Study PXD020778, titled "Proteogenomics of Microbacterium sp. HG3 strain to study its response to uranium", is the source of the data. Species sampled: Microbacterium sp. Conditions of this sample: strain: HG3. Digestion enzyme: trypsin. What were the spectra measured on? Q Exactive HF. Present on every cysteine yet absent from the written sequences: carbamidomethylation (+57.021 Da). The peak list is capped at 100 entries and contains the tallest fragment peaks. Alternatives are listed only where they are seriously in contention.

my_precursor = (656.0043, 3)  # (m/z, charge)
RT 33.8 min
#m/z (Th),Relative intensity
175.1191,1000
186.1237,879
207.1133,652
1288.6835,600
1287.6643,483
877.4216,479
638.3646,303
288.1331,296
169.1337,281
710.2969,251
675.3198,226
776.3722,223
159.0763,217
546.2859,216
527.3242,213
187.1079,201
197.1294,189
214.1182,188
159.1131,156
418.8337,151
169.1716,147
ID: ASFSTGKPVTLTTEHFSR
Match probability: 90%
PTMs: none; Mass error: -2.3 ppm; Matched intensity: 61%; Neutral mass: 1964.991 Da
Annotation: b2 at 159.08, internal-PV-CO at 169.13, y1 at 175.12, internal-GK at 186.12, internal-PV at 197.13, b3-H2O at 288.13, y4 at 546.29, y5 at 675.32, y6 at 776.37, y7 at 877.42, y11 at 1287.66